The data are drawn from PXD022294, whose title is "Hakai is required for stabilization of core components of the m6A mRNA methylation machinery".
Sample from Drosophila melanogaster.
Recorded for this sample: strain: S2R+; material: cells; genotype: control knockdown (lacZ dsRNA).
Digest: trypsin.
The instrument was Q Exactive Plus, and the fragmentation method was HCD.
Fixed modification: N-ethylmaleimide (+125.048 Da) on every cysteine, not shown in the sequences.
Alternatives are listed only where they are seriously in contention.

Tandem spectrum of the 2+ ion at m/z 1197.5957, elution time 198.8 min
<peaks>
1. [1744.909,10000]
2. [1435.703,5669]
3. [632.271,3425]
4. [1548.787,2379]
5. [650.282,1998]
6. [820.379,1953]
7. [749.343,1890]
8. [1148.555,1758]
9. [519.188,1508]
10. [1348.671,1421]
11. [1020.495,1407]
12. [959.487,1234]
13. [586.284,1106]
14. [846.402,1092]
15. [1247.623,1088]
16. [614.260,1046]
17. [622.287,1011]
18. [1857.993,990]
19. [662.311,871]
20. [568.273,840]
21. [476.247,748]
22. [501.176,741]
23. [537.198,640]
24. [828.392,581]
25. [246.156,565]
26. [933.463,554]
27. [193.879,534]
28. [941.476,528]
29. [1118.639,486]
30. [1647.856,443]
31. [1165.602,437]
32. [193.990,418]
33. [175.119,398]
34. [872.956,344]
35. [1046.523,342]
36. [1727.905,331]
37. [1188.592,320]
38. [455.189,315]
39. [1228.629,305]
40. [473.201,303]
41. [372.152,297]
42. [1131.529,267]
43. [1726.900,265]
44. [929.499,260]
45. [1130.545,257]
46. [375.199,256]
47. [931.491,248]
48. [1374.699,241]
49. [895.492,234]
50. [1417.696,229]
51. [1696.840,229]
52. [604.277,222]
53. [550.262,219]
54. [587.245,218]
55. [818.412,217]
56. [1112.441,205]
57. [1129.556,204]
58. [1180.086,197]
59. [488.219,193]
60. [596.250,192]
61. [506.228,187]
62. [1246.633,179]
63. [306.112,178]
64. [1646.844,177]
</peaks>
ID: SGSGTM(+15.99)LPVISTVQSLASGETEAR [99%]
Formula: C98H168N28O39S; Precursor mass error: +1.0 ppm; Share of listed intensity explained: 89%; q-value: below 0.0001; Protein: Without children, isoform B (woc, A8JRE3); Organism: Drosophila melanogaster
Fragment ions:
1744.909 → y17
1435.703 → y14
632.271 → b7-H2O
1548.787 → y15
650.282 → b7
820.379 → y8
749.343 → y7
1148.555 → y11
519.188 → b6-H2O
1348.671 → y13
1020.495 → y10
959.487 → b10
586.284 → b7-CH4SO
846.402 → b9
1247.623 → y12
622.287 → a7
1857.993 → y18
662.311 → y6
476.247 → y4
537.198 → b6
828.392 → b9-H2O
246.156 → y2
933.463 → y9
941.476 → b10-H2O
1647.856 → y16
1165.602 → parent-CH4SO^2+
175.119 → y1
872.956 → y17^2+
1046.523 → b11
1727.905 → y17-H2O iso1
1188.592 → parent-H2O^2+
1228.629 → b13-H2O
473.201 → b6-CH4SO
372.152 → b5-H2O
1131.529 → y11-NH3
1726.900 → y17-H2O
929.499 → y18^2+
1130.545 → y11-H2O
375.199 → y3
931.491 → a10
1374.699 → b14
895.492 → b10-CH4SO
1417.696 → y14-H2O
818.412 → a9
1129.556 → b12-H2O
1246.633 → b13
306.112 → int GTM(+15.99)